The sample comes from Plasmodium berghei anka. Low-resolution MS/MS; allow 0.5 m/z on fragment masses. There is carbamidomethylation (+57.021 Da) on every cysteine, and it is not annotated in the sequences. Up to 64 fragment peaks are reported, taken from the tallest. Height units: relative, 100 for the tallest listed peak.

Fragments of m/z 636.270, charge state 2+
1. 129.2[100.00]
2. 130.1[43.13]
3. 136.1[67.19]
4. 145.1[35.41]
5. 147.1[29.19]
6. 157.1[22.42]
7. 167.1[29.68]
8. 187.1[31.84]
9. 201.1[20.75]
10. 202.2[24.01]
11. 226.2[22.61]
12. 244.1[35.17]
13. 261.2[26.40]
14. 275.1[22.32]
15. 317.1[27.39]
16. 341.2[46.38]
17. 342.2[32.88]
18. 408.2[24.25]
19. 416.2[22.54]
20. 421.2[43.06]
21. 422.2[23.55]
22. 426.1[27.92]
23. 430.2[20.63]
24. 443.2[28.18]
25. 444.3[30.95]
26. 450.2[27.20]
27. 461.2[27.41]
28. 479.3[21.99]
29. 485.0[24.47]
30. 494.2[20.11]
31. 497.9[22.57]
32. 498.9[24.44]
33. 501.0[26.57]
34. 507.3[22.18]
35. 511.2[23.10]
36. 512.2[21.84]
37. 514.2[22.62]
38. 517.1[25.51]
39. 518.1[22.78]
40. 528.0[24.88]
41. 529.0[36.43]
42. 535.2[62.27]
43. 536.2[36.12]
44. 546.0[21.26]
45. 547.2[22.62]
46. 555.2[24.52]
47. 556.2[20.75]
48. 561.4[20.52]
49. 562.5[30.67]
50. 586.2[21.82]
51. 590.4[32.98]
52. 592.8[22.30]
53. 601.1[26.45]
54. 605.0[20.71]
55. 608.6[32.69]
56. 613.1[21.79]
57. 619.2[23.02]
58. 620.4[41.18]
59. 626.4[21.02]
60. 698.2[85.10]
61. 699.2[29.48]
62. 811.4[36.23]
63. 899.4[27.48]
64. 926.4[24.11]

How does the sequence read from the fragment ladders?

Precursor m/z = 636.270, charge = 2+, neutral mass = 1270.525 Da.

The y ions, taken from the C-terminus, build up from water plus a proton (19.018):
y1 147.1: +128.1 = K/Q
y2 261.2: +114.1 = N
y3 421.2: +160.0 = C(+57.02)
y4 535.2: +114.0 = N
y5 698.2: +163.0 = Y
y6 811.4: +113.2 = L/I
y7 926.4: +115.0 = D
From the last y ion up to MH+: 345.1 = residues not identified by this step

Reading from the N-terminal end, the b series starts at a proton (1.007):
b2 145.1: +144.1 = tentatively G + S, order unknown
b 461.2: +316.1 = tentatively C(+57.02) + R, order unknown

From b 145.1, y 926.4 and the neutral mass: 201.0 = tentatively N + S, order unknown

Result: (144.1 Da)(201.0 Da)DLYNCN(K/Q), incomplete where a mass is shown. Any L could be I.

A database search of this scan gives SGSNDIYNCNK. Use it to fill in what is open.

144.1 = SG (calculated 144.053)
201.0 = SN (calculated 201.075)
Whole peptide: calculated 1270.525 Da, measured 1270.525.

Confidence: 99%
Annotated peaks:
129.2  y(1)-H2O
136.1  imm. Y
145.1  b(2)
147.1  y(1)
244.1  y(2)-NH3
261.2  y(2)
421.2  y(3)
443.2  b(5)-H2O
461.2  b(5)
535.2  y(4)
592.8  y(10)^2+
698.2  y(5)
699.2  y(5) isotope
811.4  y(6)
926.4  y(7)